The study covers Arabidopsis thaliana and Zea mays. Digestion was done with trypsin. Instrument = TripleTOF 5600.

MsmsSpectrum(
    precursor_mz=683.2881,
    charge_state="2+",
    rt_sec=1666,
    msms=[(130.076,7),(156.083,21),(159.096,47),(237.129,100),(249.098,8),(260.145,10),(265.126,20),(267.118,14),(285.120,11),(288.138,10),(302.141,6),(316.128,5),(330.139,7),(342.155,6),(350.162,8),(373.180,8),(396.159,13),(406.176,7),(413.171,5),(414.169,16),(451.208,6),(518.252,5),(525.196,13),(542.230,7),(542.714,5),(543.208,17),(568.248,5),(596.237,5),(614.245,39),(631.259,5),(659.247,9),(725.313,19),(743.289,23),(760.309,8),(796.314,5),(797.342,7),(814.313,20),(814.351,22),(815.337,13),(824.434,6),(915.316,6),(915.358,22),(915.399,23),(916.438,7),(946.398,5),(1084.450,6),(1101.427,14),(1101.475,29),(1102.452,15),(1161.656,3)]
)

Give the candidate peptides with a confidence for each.
TYWTAEAEEEH (0.99)

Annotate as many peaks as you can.
- 156.083: y1
- 237.129: a2
- 260.145: int. WT-CO
- 265.126: b2
- 267.118: y2-H2O
- 285.120: y2
- 288.138: int. WT
- 302.141: int. TAE
- 373.180: int. TAEA
- 396.159: y3-H2O
- 414.169: y3
- 451.208: b3
- 525.196: y4-H2O
- 542.230: y9-H2O 2+
- 543.208: y4
- 596.237: y5-H2O
- 614.245: y5
- 743.289: y6
- 796.314: y7-H2O
- 814.313: y7
- 915.358: y8
- 1101.427: y9

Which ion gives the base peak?
The peak at m/z 237.129 is a2: the first 2 residues (TY), charge 1+, minus CO.